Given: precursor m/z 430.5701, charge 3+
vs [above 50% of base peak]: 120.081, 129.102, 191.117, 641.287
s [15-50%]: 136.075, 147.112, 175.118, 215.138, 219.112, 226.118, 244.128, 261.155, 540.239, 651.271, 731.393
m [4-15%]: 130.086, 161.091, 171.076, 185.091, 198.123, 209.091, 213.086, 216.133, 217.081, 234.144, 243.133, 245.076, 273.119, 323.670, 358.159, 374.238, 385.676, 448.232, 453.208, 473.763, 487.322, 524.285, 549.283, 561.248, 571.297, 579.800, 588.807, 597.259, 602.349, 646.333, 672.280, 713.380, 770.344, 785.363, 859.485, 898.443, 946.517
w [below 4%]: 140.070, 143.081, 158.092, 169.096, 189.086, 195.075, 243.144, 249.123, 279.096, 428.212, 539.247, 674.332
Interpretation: IETSKEDLINK
How sure: 99%
Formula: C55H96N14O21
Calculated mass: 1288.6874 Da
Error: +0.8 ppm
Matched intensity: 35%
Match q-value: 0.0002
Residues the ladder does not order: none
Interpreted peaks: 129.102 [y1-H2O] | 130.086 [y1-NH3] | 147.112 [y1] | 215.138 [a2] | 243.133 [b2] | 243.144 [y2-H2O] | 244.128 [y2-NH3] | 261.155 [y2] | 358.159 [int(EDL)] | 374.238 [y3] | 473.763 [y8 2+] | 487.322 [y4] | 524.285 [y9 2+] | 579.800 [y10-H2O 2+] | 588.807 [y10 2+] | 602.349 [y5] | 713.380 [y6-H2O] | 731.393 [y6] | 785.363 [b7-H2O] | 859.485 [y7] | 898.443 [b8-H2O] | 946.517 [y8]

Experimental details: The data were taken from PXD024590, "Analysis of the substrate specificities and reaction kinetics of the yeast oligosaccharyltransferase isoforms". The sample under study is from Saccharomyces cerevisiae. Sample conditions: strain: BY4742 derivative; material: purified oligosaccharyltransferase complex; genotype: OST3 complex only (ost6 deletion, OST3 overexpression, OST4-1D4 tag); extract: tryptic peptides, EndoH deglycosylated. Peptides were generated by digestion with trypsin. How were the spectra acquired? On Q Exactive, using HCD.